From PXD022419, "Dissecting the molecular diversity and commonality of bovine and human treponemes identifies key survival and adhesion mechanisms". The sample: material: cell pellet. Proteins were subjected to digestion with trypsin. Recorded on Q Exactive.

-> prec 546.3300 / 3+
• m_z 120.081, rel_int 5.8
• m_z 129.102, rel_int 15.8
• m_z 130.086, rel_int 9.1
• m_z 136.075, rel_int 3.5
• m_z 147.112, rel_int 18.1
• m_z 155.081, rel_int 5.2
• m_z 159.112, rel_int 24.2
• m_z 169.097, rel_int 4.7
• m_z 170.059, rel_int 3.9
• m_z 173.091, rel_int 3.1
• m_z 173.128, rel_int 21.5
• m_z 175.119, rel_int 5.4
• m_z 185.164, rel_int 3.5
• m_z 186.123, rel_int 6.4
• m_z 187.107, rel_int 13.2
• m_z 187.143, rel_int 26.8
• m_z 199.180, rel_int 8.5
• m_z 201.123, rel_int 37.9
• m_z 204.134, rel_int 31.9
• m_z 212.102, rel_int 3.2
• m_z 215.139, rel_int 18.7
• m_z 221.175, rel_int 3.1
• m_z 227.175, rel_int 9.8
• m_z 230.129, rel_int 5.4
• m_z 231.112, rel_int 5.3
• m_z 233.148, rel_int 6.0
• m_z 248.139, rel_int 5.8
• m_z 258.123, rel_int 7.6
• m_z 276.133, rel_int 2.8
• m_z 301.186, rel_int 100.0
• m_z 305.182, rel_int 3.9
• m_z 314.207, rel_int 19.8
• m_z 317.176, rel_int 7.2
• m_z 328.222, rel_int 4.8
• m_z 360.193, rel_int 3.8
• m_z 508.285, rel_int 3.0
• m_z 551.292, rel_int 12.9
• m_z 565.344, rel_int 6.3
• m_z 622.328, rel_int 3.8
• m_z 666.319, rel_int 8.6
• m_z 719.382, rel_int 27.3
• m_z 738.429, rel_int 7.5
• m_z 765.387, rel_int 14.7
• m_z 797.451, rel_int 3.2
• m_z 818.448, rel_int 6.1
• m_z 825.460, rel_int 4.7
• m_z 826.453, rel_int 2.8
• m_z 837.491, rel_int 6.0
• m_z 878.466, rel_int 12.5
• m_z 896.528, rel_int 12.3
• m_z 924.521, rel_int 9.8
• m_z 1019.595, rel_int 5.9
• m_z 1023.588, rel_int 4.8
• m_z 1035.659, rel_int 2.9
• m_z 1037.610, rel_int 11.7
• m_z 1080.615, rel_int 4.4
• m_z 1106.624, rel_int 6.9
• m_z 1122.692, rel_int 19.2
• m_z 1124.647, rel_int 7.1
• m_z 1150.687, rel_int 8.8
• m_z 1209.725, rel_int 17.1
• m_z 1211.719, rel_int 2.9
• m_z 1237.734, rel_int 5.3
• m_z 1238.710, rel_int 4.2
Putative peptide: VSSGIRPNLVVTIPGK
Confidence in the match: 90%
Chemical formula: C73H129N21O21 | Calculated mass: 1635.9672 Da | Precursor error: +0.6 ppm | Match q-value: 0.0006
Assigned peaks: 129.102: y1-H2O; 130.086: y1-NH3; 147.112: y1; 159.112: a2; 169.097: b2-H2O; 186.123: y2-H2O; 187.107: b2; 204.134: y2; 301.186: y3; 314.207: internal VTI; 896.528: a9; 924.521: b9; 1023.588: b10